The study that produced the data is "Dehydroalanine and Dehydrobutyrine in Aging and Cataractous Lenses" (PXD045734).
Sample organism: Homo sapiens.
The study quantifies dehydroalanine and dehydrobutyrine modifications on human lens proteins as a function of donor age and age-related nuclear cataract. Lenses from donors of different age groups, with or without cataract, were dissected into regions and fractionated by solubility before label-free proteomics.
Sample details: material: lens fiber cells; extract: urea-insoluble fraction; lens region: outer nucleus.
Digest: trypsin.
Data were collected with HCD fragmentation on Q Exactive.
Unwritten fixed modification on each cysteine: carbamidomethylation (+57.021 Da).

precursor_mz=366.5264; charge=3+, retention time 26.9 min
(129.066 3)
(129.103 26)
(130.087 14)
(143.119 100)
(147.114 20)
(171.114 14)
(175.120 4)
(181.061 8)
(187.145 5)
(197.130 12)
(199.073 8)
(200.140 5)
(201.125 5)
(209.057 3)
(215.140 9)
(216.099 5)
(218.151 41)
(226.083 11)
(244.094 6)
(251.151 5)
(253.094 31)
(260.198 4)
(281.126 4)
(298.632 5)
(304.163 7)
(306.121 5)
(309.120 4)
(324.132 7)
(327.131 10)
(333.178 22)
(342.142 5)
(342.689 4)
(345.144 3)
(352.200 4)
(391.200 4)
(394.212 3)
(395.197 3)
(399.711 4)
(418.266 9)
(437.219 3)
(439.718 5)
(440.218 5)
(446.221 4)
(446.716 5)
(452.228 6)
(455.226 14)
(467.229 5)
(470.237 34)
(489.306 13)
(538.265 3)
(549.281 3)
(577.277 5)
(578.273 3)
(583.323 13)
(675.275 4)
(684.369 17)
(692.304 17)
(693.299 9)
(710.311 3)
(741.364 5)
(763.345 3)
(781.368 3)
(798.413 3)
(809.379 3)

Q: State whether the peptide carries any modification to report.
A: No modifications to list.

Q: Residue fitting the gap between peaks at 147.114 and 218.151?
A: The spacing of 71.037 matches alanine (A), whose residue mass is 71.037.

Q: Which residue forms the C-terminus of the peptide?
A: K, that is, lysine.

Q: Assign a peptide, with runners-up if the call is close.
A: {"GLENTLHDAK": "almost certain, 99%"}

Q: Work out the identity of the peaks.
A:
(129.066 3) none
(129.103 26) y_1-H2O
(130.087 14) y_1-NH3
(143.119 100) a_2
(147.114 20) y_1
(171.114 14) b_2
(175.120 4) none
(181.061 8) none
(187.145 5) internal TL-CO
(197.130 12) internal TL-H2O
(199.073 8) none
(200.140 5) y_2-H2O
(201.125 5) y_2-NH3
(209.057 3) none
(215.140 9) internal TL
(216.099 5) internal NT
(218.151 41) y_2
(226.083 11) internal EN-H2O
(244.094 6) internal EN
(251.151 5) internal LH
(253.094 31) internal HD
(260.198 4) none
(281.126 4) none
(298.632 5) none
(304.163 7) none
(306.121 5) none
(309.120 4) none
(324.132 7) internal HDA
(327.131 10) internal ENT-H2O
(333.178 22) y_3
(342.142 5) none
(342.689 4) y_6++
(345.144 3) internal ENT
(352.200 4) internal TLH
(391.200 4) y_7-NH3++
(394.212 3) none
(395.197 3) none
(399.711 4) y_7++
(418.266 9) none
(437.219 3) internal LHDA
(439.718 5) none
(440.218 5) none
(446.221 4) none
(446.716 5) none
(452.228 6) y_4-H2O
(455.226 14) y_8-H2O++
(467.229 5) b_9-H2O++
(470.237 34) y_4
(489.306 13) none
(538.265 3) none
(549.281 3) prec++
(577.277 5) none
(578.273 3) none
(583.323 13) y_5
(675.275 4) none
(684.369 17) y_6
(692.304 17) none
(693.299 9) none
(710.311 3) none
(741.364 5) none
(763.345 3) none
(781.368 3) none
(798.413 3) y_7
(809.379 3) none

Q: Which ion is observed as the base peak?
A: The ion a_2 accounts for m/z 143.119: the first 2 residues (GL), charge 1+, minus CO.

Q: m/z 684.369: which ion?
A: At m/z 684.369: y_6, corresponding to the last 6 residues (TLHDAK), charge 1+.